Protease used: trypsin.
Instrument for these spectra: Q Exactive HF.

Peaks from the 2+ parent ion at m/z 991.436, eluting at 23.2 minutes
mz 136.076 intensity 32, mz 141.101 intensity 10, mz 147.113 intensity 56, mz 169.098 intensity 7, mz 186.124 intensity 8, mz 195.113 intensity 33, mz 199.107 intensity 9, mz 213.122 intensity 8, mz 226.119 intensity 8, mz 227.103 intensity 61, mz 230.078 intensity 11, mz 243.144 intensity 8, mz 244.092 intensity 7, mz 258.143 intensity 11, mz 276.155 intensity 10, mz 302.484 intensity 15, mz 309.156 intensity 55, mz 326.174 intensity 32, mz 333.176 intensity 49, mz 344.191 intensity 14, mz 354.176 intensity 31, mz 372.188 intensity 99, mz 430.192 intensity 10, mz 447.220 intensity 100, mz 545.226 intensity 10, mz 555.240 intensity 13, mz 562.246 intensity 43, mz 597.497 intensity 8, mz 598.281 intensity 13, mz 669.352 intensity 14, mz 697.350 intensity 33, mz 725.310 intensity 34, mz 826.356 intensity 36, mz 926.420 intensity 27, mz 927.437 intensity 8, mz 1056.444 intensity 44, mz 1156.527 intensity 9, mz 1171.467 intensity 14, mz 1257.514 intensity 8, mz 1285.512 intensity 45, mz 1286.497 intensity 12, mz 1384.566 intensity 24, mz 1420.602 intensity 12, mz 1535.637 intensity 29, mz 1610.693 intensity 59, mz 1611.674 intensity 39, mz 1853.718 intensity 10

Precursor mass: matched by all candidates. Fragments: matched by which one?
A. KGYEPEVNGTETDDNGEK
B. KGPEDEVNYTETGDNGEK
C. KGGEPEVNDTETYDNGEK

Final answer: C, KGGEPEVNDTETYDNGEK.

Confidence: 99%
Ions assigned: 147.113 (y1); 276.155 (y2); 333.176 (y3); 447.220 (y4); 562.246 (y5); 725.310 (y6); 826.356 (y7); 1056.444 (y9); 1171.467 (y10); 1285.512 (y11); 1384.566 (y12); 1610.693 (y14); 186.124 (b2); 243.144 (b3); 372.188 (b4); 598.281 (b6); 697.350 (b7); 926.420 (b9); 1420.602 (b13); 1535.637 (b14); 258.143 (y2-H2O); 430.192 (y4-NH3); 545.226 (y5-NH3); 169.098 (b2-NH3); 226.119 (b3-NH3); 354.176 (b4-H2O); 344.191 (a4); 669.352 (a7); 199.107 (int(EP-CO)); 227.103 (int(EP)); 230.078 (int(ND)); 244.092 (int(GGE)); 555.240 (int(PEVND)); 136.076 (Y immonium)